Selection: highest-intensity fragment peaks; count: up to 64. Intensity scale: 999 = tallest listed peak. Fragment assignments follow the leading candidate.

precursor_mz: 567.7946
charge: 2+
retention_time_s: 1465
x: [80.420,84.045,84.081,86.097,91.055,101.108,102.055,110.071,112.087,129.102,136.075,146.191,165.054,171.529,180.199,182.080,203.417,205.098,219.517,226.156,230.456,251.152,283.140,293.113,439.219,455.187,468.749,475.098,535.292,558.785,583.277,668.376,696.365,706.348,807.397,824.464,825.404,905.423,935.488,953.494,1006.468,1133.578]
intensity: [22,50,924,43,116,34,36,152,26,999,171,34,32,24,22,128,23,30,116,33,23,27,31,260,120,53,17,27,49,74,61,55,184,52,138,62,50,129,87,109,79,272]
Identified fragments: 182.080 -> y1, 439.219 -> y3, 905.423 -> y7, 1006.468 -> y8, 583.277 -> b5, 696.365 -> b6, 824.464 -> b7, 953.494 -> b8, 293.113 -> y2-H2O, 283.140 -> b5-H2O++, 935.488 -> b8-H2O, 468.749 -> b8-NH3++, 101.108 -> a1, 558.785 -> prec-H2O++, 455.187 -> int. TDTH, 84.045 -> E-H2O immonium, 84.081 -> K-NH3 immonium, 86.097 -> L/I immonium, 102.055 -> E immonium, 110.071 -> H immonium, 136.075 -> Y immonium
Ranked matches: {"KTDTHLKEY": "firm"}
Precursor error: +2.6 ppm; Explained intensity: 56%; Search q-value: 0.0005; Protein's organism: Homo sapiens; Precursor neutral mass: 1133.575 Da; Residues whose order the peaks leave open: D3-H5

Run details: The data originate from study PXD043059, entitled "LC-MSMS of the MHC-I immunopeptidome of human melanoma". Source species: Homo sapiens. Conditions of this sample: extract: MHC class I immunoprecipitated peptides. Protease digestion: not performed. Analysis was carried out on orbitrap.